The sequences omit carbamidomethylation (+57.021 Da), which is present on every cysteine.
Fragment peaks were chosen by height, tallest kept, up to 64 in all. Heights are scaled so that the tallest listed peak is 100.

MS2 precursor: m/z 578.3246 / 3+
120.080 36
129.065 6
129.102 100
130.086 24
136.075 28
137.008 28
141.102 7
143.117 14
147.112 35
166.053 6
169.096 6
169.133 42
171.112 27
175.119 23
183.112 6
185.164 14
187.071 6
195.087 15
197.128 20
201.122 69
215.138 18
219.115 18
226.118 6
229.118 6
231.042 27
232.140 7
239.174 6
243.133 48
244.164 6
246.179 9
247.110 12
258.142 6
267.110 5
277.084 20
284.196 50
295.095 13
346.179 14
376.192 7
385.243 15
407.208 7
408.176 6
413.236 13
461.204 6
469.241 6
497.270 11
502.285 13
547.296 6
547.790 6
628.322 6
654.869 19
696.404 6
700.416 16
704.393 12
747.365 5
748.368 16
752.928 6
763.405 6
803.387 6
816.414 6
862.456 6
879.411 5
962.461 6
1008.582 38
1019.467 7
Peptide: DIPVTAQPSKDVHVVK, probability 90%
Mods: none
Elemental formula: C77H129N21O24
Calculated mass: 1731.9519 Da
Mass error: +0.0 ppm
Bonds covered: 7 of 15
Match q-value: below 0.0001
Neutral mass: 1731.952 Da
Labelled peaks: 129.102 -> y1-H2O, 130.086 -> y1-NH3, 147.112 -> y1, 201.122 -> a2, 229.118 -> b2, 246.179 -> y2, 497.270 -> int(PVTAQ), 502.285 -> y14^3, 654.869 -> y12^2, 696.404 -> y6, 704.393 -> y13^2, 752.928 -> y14^2, 1008.582 -> y9

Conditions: Species listed for the study: Macaca mulatta and Rattus norvegicus. Sample conditions: material: dorsolateral prefrontal cortex; time: 15.5 years of age; age group: young; extract: heat-stable fraction, total lysate (unenriched). Proteolysis was carried out with trypsin. These spectra were measured on Q Exactive.